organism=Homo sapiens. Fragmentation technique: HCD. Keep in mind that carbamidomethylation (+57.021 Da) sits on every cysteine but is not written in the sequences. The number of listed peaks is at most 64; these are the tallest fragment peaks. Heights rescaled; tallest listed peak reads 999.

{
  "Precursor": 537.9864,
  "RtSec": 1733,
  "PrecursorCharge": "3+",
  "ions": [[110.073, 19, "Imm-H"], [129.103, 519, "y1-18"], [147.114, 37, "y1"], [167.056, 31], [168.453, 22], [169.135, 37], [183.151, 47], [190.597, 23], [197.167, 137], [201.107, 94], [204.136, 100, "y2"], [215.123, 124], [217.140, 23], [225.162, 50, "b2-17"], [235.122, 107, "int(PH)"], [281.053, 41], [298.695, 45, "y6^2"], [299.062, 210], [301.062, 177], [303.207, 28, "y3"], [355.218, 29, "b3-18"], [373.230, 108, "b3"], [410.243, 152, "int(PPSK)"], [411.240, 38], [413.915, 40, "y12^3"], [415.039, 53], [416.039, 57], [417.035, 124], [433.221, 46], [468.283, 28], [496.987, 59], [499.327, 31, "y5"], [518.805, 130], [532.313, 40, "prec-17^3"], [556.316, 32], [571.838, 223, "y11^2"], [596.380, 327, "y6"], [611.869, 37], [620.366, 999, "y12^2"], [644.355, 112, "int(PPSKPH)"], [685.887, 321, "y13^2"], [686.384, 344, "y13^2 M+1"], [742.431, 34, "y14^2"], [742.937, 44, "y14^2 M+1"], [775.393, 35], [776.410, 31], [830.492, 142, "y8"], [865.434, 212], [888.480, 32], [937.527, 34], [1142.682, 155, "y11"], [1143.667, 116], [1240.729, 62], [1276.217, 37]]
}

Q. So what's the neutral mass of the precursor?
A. Computed: 1610.937 Da. Method: (m/z − 1.00728) × 3.

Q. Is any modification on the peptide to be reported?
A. No, nothing to report.

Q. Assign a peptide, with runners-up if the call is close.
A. KIMPPSKPHPPVVGK, 99%